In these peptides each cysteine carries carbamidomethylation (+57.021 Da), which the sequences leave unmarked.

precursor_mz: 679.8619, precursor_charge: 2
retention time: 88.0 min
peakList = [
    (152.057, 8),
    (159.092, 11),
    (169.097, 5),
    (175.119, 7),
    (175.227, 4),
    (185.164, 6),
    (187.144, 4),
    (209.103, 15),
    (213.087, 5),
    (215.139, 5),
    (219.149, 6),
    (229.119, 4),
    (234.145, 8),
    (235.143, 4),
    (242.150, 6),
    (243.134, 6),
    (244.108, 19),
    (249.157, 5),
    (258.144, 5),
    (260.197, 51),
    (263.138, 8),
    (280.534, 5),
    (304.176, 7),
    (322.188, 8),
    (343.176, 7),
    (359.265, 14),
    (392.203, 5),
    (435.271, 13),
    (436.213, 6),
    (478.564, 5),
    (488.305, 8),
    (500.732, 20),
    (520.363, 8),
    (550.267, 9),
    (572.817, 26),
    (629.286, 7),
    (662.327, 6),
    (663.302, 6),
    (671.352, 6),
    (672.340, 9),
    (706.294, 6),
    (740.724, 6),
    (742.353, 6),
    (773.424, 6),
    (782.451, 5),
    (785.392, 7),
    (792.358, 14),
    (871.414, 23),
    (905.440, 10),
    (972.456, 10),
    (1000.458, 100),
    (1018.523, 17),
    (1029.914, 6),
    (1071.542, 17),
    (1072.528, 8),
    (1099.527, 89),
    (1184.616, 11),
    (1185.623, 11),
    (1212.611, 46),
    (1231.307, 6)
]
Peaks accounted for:
m/z 260.20: y2
m/z 359.27: y3
m/z 488.31: y4
m/z 572.82: y9^2+
m/z 629.29: b5
m/z 871.41: b7
m/z 436.21: b7^2+
m/z 1000.46: b8
m/z 500.73: b8^2+
m/z 1099.53: b9
m/z 550.27: b9^2+
m/z 1212.61: b10
m/z 1184.62: a10
m/z 671.35: prec-17^2+
m/z 215.14: int. EL-28
m/z 229.12: int. EV
m/z 243.13: int. EL
m/z 1185.62: a10 M+1
Best candidate: VDREELEEVLK
Posterior probability: 99%
PTMs: none
Molecular formula: C58H99N15O22
Theoretical neutral mass: 1357.7089 Da
Matched intensity: 57%
Bond coverage: 6 of 10
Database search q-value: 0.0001
Source protein: Beta sliding clamp (dnaN, O67725)
Organism: Aquifex aeolicus
Order not shown by the fragments: V1-D2, R3-E5, L6-E7

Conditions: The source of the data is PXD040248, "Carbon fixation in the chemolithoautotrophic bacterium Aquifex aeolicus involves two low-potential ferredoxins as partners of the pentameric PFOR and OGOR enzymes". The sample material stems from Aquifex aeolicus. Recorded for this sample: strain: VF5; material: cells; medium: SME mineral medium with thiosulfate under H2/CO2; time: late exponential phase; extract: total protein extract (5% SDS), S-Trap digestion. Proteins were proteolysed with trypsin. MS instrument: Q Exactive | fragmentation: HCD.